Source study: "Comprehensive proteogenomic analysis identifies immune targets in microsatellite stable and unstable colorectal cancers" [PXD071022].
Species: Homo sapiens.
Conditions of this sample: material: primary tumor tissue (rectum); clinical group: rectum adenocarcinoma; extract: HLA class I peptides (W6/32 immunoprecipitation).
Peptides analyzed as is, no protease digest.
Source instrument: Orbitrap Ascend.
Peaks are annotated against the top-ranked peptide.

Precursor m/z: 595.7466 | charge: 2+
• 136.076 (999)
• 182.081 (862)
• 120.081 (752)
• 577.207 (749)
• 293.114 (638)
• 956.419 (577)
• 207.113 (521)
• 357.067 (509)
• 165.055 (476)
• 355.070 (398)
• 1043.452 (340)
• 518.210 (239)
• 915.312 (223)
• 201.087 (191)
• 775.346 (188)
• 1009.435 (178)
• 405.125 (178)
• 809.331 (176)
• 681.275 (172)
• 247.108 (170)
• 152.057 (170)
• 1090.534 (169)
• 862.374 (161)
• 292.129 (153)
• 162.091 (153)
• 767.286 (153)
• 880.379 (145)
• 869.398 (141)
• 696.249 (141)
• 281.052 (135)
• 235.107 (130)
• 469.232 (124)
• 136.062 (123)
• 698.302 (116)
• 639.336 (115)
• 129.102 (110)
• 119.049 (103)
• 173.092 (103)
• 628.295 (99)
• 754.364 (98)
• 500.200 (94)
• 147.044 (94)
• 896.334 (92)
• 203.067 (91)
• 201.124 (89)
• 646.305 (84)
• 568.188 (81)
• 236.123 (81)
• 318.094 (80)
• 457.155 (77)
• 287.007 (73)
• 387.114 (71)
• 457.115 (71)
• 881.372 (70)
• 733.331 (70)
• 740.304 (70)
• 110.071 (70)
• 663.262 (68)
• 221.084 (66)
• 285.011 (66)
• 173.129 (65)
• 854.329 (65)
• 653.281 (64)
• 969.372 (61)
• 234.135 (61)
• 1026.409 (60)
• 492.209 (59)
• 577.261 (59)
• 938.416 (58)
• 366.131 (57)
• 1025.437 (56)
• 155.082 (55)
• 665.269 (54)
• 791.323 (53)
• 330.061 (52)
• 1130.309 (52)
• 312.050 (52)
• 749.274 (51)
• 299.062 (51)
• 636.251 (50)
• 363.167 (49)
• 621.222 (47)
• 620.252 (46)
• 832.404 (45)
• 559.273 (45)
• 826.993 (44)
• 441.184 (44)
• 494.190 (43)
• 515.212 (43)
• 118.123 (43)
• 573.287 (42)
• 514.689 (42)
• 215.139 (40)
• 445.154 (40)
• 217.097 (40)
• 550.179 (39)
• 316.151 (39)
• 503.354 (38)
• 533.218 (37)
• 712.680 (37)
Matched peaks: 182.081: y1 +Y; 201.124: b2 +IS; 316.151: b3 +D; 518.210: b5 +SD; 681.275: b6 +Y; 809.331: b7 +Q; 293.114: y2-H2O; 492.209: y4-H2O; 500.200: b5-H2O; 663.262: b6-H2O; 791.323: b7-H2O; 173.129: a2; 653.281: a6; 318.094: DSD internal; 363.167: YQA internal; 366.131: SDY internal; 405.125: SDSD internal; 494.190: SDYQ internal; 136.076: Y immonium
Rank 1: ISDSDYQAEY
Confidence: 0.99
PTMs: none | Formula: C51H71N11O22 | Theoretical neutral mass: 1189.4775 Da | Precursor error: +1.0 ppm | Matched intensity: 27% | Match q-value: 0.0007 | Protein match: Calponin-3 (CNN3, Q15417) | Protein positions: 295-304